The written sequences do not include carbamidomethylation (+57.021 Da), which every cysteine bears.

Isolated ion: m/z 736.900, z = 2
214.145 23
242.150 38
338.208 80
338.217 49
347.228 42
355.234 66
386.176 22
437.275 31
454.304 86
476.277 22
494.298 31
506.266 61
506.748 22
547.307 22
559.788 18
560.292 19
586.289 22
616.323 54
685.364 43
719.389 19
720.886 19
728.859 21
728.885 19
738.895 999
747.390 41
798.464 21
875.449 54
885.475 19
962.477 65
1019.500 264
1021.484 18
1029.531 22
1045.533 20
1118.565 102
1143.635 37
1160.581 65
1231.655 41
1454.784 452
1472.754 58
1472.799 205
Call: QILVGSQAEAESIK [0.50] or QIIVGSQAEAESIK [0.50]
The sequence fits with Ile and with Leu.
Identified fragments for the first candidate:
y10 1019.500
p 1472.799
y11 1118.565
b4 454.304
b3-NH3 338.208
b3 355.234
y9 962.477
y12++ 616.323
y8 875.449
y3 347.228
y7 747.390
y12 1231.655
b2 242.150
b4-NH3 437.275
b5-NH3 494.298
y5 547.307
y4 476.277
y11++ iso1 560.292
y11++ 559.788

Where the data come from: The sample analysed here came from Caulobacter vibrioides NA1000. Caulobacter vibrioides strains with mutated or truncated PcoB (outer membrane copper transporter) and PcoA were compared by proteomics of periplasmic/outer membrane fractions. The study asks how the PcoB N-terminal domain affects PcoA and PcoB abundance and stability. Recorded for this sample: strain: NA1000; medium: PYE. The proteins underwent trypsin digestion. MS/MS acquired on timsTOF Pro.